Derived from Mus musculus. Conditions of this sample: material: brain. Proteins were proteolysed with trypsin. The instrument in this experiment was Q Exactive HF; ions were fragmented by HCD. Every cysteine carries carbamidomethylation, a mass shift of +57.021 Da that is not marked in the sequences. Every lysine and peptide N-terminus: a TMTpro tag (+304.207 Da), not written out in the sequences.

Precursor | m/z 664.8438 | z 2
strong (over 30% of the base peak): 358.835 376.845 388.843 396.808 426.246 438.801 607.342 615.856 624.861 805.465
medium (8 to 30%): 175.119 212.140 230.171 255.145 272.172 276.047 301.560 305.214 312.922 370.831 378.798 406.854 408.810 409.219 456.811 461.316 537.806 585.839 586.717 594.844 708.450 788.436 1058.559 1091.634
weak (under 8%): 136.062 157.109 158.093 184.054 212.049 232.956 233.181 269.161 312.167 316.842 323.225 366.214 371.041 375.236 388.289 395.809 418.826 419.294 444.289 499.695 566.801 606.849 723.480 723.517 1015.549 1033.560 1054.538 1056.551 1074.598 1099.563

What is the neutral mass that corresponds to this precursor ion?
Subtract 1.00728 from the m/z and multiply the result by 2: 1327.673 Da.

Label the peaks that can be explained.
175.12 y1, 272.17 y2, 426.25 y4, 461.32 b1, 157.11 y1-H2O, 158.09 y1-NH3, 255.15 y2-NH3, 312.17 y3-NH3, 409.22 y4-NH3, 805.47 b4-H3PO4, 708.45 a3, 615.86 prec-H3PO4++, 305.21 cleaved tag

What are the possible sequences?
1. RQFS(ph)PGPR (confident, 99%)

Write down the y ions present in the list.
y1, y2 and y4.

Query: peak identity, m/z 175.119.
The ion at m/z 175.119 is y1, corresponding to the last residue (R), charge 1+.

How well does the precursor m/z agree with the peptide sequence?
The calculated value is m/z 664.8434, and the resulting error is +0.6 ppm.